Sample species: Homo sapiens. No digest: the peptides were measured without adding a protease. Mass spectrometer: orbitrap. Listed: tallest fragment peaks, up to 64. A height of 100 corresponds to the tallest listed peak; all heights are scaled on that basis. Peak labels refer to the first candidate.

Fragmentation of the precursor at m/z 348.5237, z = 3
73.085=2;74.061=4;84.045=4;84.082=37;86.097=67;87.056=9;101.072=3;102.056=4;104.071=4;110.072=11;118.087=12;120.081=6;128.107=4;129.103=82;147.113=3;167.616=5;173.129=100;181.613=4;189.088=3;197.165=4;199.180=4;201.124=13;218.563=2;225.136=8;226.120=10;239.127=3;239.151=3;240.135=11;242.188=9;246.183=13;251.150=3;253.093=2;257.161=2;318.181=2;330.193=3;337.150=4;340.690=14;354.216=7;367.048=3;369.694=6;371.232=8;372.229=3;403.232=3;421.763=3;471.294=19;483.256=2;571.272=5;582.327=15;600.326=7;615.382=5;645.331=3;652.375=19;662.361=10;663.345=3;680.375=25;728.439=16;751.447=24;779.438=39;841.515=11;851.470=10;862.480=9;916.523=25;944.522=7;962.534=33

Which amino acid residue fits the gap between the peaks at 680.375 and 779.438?
Gap 99.063: valine (V), residue mass 99.068.

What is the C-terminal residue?
Valine [V].

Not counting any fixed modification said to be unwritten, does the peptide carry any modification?
Yes, it bears oxidation on M8.

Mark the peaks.
  118.087 y1
  242.188 b2
  680.375 b6
  340.690 b6 2+
  779.438 b7
  201.124 y2-CH4SO
  851.470 y8-CH4SO
  181.613 b3-NH3 2+
  239.127 b4-NH3 2+
  662.361 b6-H2O
  663.345 b6-NH3
  862.480 b8-CH4SO
  652.375 a6
  751.447 a7
  84.082 imm(K-NH3)
  86.097 imm(L/I)
  110.072 imm(H)

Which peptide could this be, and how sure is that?
KLHDSVVM[+15.9949]V
ID confidence: 0.99

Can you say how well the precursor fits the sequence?
The expected m/z is 348.5233, making the error +1.1 ppm.

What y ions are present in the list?
y1.

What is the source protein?
Adipose-secreted signaling protein (ADISSP, Q9GZN8), residues 35 to 43.